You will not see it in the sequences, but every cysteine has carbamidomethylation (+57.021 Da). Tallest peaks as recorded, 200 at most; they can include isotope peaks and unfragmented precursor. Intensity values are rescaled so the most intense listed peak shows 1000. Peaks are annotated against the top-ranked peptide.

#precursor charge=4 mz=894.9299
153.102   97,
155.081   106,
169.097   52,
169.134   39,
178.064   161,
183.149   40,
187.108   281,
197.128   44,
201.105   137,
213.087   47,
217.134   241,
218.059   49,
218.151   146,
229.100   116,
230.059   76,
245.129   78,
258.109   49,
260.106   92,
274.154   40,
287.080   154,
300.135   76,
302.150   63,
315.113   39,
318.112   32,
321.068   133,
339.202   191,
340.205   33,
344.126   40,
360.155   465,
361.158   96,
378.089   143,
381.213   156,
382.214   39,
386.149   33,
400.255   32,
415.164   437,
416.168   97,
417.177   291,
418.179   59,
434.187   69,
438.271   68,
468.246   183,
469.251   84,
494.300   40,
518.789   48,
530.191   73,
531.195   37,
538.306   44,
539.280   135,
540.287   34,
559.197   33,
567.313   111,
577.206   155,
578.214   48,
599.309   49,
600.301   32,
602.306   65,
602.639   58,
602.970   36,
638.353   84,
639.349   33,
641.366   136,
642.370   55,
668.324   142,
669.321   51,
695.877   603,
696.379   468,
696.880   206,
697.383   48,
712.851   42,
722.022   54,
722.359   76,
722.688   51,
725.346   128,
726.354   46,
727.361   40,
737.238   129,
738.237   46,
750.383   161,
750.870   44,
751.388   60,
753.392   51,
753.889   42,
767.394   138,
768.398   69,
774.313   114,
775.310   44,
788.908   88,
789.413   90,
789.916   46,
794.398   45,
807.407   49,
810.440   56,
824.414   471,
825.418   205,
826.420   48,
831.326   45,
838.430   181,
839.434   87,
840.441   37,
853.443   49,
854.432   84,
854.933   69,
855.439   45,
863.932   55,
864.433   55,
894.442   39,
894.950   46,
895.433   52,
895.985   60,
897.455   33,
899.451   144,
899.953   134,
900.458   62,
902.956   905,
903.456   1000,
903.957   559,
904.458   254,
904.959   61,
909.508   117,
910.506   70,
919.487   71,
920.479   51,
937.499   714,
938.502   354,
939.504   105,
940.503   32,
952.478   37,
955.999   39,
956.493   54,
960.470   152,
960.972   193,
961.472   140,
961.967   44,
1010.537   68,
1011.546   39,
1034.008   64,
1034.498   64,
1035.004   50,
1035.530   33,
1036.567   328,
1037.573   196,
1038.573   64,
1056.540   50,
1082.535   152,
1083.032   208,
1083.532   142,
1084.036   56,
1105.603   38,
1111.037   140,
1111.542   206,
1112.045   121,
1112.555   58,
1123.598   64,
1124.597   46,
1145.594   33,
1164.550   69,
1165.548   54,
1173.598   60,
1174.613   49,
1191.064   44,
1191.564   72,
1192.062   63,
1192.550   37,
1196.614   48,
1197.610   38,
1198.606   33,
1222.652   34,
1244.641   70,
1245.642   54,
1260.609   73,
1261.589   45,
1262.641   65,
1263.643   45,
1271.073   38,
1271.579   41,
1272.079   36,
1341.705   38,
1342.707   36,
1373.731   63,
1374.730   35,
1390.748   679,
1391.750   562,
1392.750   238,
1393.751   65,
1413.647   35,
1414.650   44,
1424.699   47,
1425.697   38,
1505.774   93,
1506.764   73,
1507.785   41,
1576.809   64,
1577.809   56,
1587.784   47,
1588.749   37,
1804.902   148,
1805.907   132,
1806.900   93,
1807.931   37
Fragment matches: 218.15: y2 +AK | 381.21: y3 +Y | 494.30: y4 +L | 641.37: y5 +F | 853.44: y7 +PD | 1123.60: y9 +NR | 1222.65: y10 +V | 1390.75: y12 +PA | 695.88: y12++ | 1505.77: y13 +D | 753.39: y13++ | 1576.81: y14 +A | 788.91: y14++ | 854.43: y15++ +M | 1804.90: y16 +P | 902.96: y16++ | 602.31: y16+++ | 960.47: y17++ +D | 1034.01: y18++ +F | 1082.54: y19++ +P | 722.02: y19+++ | 1111.04: y20++ +G | 1191.06: y21++ +C | 1271.07: y22++ +C | 197.13: b2 +VP | 438.27: b4 +LQ | 567.31: b5 +E | 638.35: b6 +A | 767.39: b7 +E | 824.41: b8 +G | 937.50: b9 +I | 1036.57: b10 +V | 1413.65: b13 +CCG | 1373.73: y12-NH3 | 919.49: b9-H2O | 169.13: a2 | 909.51: a9 | 155.08: internal GP | 169.10: internal PA | 201.11: internal PM-CO | 213.09: internal DP | 217.13: internal PF-CO | 218.06: internal CG | 229.10: internal PM | 245.13: internal PF | 258.11: internal QE | 260.11: internal VC | 302.15: internal GPF | 315.11: internal CGP | 318.11: internal MAD | 321.07: internal CC | 339.20: internal PLQ | 344.13: internal DPM | 360.16: internal PFD | 378.09: internal CCG | 415.16: internal DPMA | 417.18: internal GPFD | 468.25: internal PLQE | 538.31: internal PAVNR | 539.28: internal PLQEA | 668.32: internal PLQEAE | 340.21: internal PLQ iso1 | 361.16: internal PFD iso1 | 382.21: y3 iso1 | 416.17: internal DPMA iso1 | 418.18: internal GPFD iso1 | 469.25: internal PLQE iso1 | 540.29: internal PLQEA iso1 | 602.64: y16+++ iso1 | 602.97: y16+++ iso2 | 642.37: y5 iso1 | 669.32: internal PLQEAE iso1 | 696.38: y12++ iso1 | 696.88: y12++ iso2 | 697.38: y12++ iso3 | 722.36: y19+++ iso1 | 722.69: y19+++ iso2 | 753.89: y13++ iso1 | 768.40: b7 iso1 | 789.41: y14++ iso1 | 789.92: y14++ iso2 | 825.42: b8 iso1 | 826.42: b8 iso2 | 854.93: y15++ iso1 | 855.44: y15++ iso2 | 903.46: y16++ iso1 | 903.96: y16++ iso2 | 904.46: y16++ iso3 | 910.51: a9 iso1 | 938.50: b9 iso1 | 939.50: b9 iso2 | 940.50: b9 iso3 | 960.97: y17++ iso1 | 961.47: y17++ iso2 | 961.97: y17++ iso3 | 1037.57: b10 iso1 | 1038.57: b10 iso2 | 1083.03: y19++ iso1 | 1083.53: y19++ iso2 | 1084.04: y19++ iso3 | 1111.54: y20++ iso1 | 1112.05: y20++ iso2 | 1112.56: y20++ iso3 | 1124.60: y9 iso1 | 1191.56: y21++ iso1 | 1192.06: y21++ iso2 | 1271.58: y22++ iso1 | 1272.08: y22++ iso2 | 1374.73: y12-NH3 iso1 | 1391.75: y12 iso1 | 1392.75: y12 iso2 | 1393.75: y12 iso3 | 1414.65: b13 iso1 | 1577.81: y14 iso1 | 1805.91: y16 iso1 | 1806.90: y16 iso2
Candidate sequences:
1. VPLQEAEGIVCCGPFDPMADPAVNRPDFLYAK: secure, 98%
PTMs: only the fixed ones; Chemical formula: C159H242N40O48S3; Theoretical neutral mass: 3575.6887 Da; Error: +0.5 ppm; Intensity explained: 76%; Protein match: HAD-superfamily subfamily IIA hydrolase, TIGR01459 (SPO3151, Q5LNQ2); Taxon: Ruegeria pomeroyi; Precursor neutral mass: 3575.690 Da; Order taken from the database: V1-P2, L3-Q4, P21-A22, N24-R25, P26-D27, A31-K32

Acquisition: Species in the dataset: Alteromonas macleodii and Ruegeria pomeroyi DSS-3. Experimental condition: strain: DSS-3; material: cells; medium: acetate. The digestion used trypsin. Recorded on Orbitrap Fusion.